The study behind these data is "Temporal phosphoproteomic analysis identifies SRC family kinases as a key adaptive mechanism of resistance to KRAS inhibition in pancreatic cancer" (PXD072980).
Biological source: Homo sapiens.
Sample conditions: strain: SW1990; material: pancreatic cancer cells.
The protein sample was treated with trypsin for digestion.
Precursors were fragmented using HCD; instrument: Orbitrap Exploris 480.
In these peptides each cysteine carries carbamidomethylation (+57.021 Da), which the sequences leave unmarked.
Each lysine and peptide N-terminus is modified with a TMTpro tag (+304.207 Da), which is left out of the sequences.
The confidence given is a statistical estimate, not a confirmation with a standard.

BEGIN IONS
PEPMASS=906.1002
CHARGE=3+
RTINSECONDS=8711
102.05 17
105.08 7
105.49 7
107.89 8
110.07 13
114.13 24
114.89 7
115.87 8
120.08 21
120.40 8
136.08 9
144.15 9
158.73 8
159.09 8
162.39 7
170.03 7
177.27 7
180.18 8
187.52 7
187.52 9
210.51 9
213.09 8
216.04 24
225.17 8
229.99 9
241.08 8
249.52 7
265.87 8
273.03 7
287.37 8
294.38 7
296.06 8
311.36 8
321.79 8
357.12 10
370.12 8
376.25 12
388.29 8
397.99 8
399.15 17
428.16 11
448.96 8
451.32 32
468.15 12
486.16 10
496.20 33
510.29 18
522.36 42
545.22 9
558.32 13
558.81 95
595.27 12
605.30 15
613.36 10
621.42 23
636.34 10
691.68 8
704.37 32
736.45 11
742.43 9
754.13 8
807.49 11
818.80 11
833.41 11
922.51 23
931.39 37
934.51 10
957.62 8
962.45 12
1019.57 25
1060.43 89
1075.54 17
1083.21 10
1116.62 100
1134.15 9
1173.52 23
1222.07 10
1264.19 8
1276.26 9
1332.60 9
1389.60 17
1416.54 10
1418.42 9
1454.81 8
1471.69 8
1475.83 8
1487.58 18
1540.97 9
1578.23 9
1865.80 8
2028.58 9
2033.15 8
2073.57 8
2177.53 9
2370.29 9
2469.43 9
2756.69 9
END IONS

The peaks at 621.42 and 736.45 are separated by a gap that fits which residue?
Delta = 115.03; match: aspartate (D) (residue mass 115.03).

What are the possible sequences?
- ACS[Phospho]VEELY[Phospho]AIPPDADVAK (99%)

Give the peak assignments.
451.32 (y1+ +K), 522.36 (y2+ +A), 621.42 (y3+ +V), 736.45 (y4+ +D), 807.49 (y5+ +A), 922.51 (y6+ +D), 1019.57 (y7+ +P), 510.29 (y7++), 1116.62 (y8+ +P), 558.81 (y8++), 376.25 (b1+ +A), 931.39 (b5+), 1060.43 (b6+ +E), 1173.52 (b7+ +L), 1416.54 (b8+ +Y[Phospho]), 1487.58 (b9+ +A), 605.30 (b3-H3PO4+), 704.37 (b4-H3PO4+), 833.41 (b5-H3PO4+), 962.45 (b6-H3PO4+), 1075.54 (b7-H3PO4+), 1389.60 (b9-H3PO4+), 213.09 (PD internal), 357.12 (LY[Phospho] internal), 399.15 (PDAD internal), 428.16 (LY[Phospho]A internal), 468.15 (ELY[Phospho]-H2O internal), 486.16 (ELY[Phospho] internal), 496.20 (PPDAD internal), 595.27 (PPDADV internal), 102.05 (immonium E), 136.08 (immonium Y), 216.04 (immonium Y(ph))

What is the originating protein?
Inactive tyrosine-protein kinase PEAK1 (PEAK1, Q9H792), residues 790 to 807.

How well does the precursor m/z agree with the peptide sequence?
Theoretical m/z = 906.0994, thus error = +0.8 ppm.

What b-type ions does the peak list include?
b1, b5, b6, b7, b8 and b9.

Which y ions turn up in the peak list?
y1, y2, y3, y4, y5, y6, y7 and y8.